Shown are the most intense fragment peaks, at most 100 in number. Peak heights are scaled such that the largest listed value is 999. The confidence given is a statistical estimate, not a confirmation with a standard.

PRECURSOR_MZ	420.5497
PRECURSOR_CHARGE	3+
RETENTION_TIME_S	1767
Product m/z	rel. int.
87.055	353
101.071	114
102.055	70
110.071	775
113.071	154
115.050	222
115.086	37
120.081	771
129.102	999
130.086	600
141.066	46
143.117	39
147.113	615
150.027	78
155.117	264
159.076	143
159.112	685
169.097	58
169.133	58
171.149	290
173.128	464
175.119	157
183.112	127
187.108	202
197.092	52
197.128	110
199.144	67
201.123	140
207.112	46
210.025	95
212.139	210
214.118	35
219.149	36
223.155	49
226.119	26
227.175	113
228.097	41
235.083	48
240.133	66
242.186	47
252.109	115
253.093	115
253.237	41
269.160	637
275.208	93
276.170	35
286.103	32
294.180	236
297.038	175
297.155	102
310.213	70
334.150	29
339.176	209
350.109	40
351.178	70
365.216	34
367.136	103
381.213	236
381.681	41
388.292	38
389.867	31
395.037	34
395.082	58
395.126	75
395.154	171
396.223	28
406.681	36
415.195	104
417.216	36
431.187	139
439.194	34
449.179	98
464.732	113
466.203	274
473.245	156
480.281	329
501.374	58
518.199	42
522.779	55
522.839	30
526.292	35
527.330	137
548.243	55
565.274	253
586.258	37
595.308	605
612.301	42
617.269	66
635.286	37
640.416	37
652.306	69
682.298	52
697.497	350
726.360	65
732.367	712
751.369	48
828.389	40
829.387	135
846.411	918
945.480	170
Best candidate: GGTVVNHDVSFK, probability 99%
Mods: none
Elemental formula: C55H86N16O18
Protein: dihydropyrimidinase (A0A3Q0KI64)
Protein's organism: Schistosoma mansoni
Neutral mass: 1258.627 Da
Residues the ladder does not order: none
Fragment assignments: 87.06 (a2) | 110.07 (imm(H)) | 115.05 (b2) | 120.08 (imm(F)) | 129.10 (y1-H2O) | 130.09 (y1-NH3) | 141.07 (int. GT-H2O) | 147.11 (y1) | 159.08 (int. GT) | 159.11 (int. VS-CO) | 169.10 (int. VS-H2O) | 171.15 (int. VV-CO) | 173.13 (int. TV-CO) | 183.11 (int. TV-H2O) | 187.11 (int. VS) | 199.14 (int. VV) | 201.12 (int. TV) | 214.12 (int. VN) | 252.11 (int. NH) | 253.09 (int. HD) | 276.17 (y2-H2O) | 294.18 (y2) | 297.16 (b4-H2O) | 351.18 (int. VNH) | 367.14 (int. NHD) | 381.21 (y3) | 381.68 (b8-H2O(2+)) | 396.22 (b5-H2O) | 415.20 (y7-NH3(2+)) | 439.19 (int. HDVS) | 464.73 (y8-NH3(2+)) | 466.20 (int. VNHD) | 473.25 (y8(2+)) | 480.28 (y4) | 522.78 (y9(2+)) | 595.31 (y5) | 732.37 (y6) | 829.39 (y7-NH3) | 846.41 (y7) | 945.48 (y8)

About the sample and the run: The sample was taken from Schistosoma mansoni. The sample: material: esophageal fragment of adult worm; time: adult, 45 days after mouse infection. Peptides were generated by digestion with trypsin. Acquired on Q Exactive HF.